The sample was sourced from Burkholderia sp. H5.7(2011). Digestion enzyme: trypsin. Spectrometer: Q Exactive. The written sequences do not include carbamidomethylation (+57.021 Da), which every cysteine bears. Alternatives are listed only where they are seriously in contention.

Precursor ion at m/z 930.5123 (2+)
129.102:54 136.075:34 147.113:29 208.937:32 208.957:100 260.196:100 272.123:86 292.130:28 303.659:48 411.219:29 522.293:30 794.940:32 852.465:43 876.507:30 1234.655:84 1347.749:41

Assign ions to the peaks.
y1 +K (147.11); y2 +L (260.20); y4 +FD (522.29); y7 +LLQ (876.51); y10 +DDK (1234.66); y11 +L (1347.75); y14++ +AGL (794.94); y15++ +D (852.47); b3 +GVD (272.12); a2 (129.10)

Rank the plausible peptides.
GVDAGLLDDKLLQFDLK
Reliability: very high, 99%

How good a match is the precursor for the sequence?
The mass error is +3.2 ppm, as the calculated m/z is 930.5093.

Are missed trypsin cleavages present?
Yes: after K10 (1 in all).

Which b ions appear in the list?
b3.

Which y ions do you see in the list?
y1, y2, y4, y7, y10, y11, y14 and y15.